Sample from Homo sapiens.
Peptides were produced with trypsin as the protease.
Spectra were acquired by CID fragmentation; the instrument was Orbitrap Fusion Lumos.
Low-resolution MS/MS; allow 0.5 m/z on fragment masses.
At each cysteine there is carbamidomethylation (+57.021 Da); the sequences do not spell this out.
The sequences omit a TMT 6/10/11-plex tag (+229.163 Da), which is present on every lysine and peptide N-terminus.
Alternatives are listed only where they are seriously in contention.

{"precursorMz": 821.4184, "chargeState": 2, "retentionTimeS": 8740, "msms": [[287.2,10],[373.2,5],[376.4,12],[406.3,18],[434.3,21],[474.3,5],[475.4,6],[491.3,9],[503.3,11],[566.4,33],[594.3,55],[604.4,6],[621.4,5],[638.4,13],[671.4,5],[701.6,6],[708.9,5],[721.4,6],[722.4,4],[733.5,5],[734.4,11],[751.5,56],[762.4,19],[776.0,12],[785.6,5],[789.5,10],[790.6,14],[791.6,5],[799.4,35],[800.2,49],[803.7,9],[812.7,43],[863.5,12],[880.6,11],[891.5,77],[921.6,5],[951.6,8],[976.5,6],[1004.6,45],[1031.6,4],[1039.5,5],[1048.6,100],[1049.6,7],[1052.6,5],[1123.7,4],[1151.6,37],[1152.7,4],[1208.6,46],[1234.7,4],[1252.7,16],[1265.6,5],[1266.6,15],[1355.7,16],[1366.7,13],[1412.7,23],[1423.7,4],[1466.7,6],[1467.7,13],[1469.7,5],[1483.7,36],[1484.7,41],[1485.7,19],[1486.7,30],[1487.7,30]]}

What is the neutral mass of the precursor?
With 1.00728 as the proton mass, (m/z − 1.00728) × 2 = 1640.822 Da.

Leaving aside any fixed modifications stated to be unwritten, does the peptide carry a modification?
No.

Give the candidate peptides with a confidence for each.
GFCPAELFTNTR
Assignment confidence: 99%

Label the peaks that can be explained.
b1: 287.2
y3-NH3: 373.2
y6^2: 376.4
a2: 406.3
b2: 434.3
y4-NH3: 474.3
y4: 491.3
a3: 566.4
b3: 594.3
y5-NH3: 621.4
y5: 638.4
y6-H2O: 733.5
a5 or y6-NH3: 734.4
y6: 751.5
b5: 762.4
p-H2O^2: 812.7
y7-NH3 or a6: 863.5
y7: 880.6
b6: 891.5
y8: 951.6
a7: 976.5
b7: 1004.6
y9-NH3: 1031.6
y9: 1048.6
y9 isotope: 1049.6
a8: 1123.7
b8: 1151.6
b8 isotope: 1152.7
y10: 1208.6
b9-H2O: 1234.7
b9: 1252.7
y11: 1355.7
b10: 1366.7
b11: 1467.7

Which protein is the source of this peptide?
Luc7-like protein 3 (LUC7L3, O95232), residues 41 to 52.

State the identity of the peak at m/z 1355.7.
The peak at m/z 1355.7 comes from y11, that is, the last 11 residues (FCPAELFTNTR), charge 1+.

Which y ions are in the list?
y4, y5, y6, y7, y8, y9, y10 and y11.